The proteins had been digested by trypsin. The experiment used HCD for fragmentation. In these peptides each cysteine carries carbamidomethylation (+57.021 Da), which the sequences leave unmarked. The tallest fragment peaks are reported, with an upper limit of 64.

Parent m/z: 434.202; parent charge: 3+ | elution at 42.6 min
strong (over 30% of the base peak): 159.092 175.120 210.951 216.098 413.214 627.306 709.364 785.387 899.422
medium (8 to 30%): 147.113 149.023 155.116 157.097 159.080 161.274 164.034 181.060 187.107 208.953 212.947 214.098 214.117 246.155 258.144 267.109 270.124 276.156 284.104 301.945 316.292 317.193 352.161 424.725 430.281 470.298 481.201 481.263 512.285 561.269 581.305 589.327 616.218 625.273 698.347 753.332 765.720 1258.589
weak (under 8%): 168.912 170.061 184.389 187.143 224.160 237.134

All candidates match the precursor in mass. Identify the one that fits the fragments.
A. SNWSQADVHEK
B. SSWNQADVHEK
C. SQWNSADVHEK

Select C (SQWNSADVHEK). Matching b and y ions: 6 for A, 6 for B and 9 for C.

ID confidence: very strong
Fragment annotation: 147.113 is y1, 276.156 is y2, 413.214 is y3, 512.285 is y4, 627.306 is y5, 698.347 is y6, 785.387 is y7, 899.422 is y8, 216.098 is b2, 258.144 is y2-H2O, 237.134 is internal VH, 267.109 is internal HE, 352.161 is internal DVH, 481.201 is internal DVHE, 159.092 is immonium W
Another precursor seems to contribute: GVGATYAAR (2+), giving 157.097 is b2, 175.120 is y1, 214.117 is b3, 246.155 is y2, 317.193 is y3, 581.305 is y5, 709.364 is y7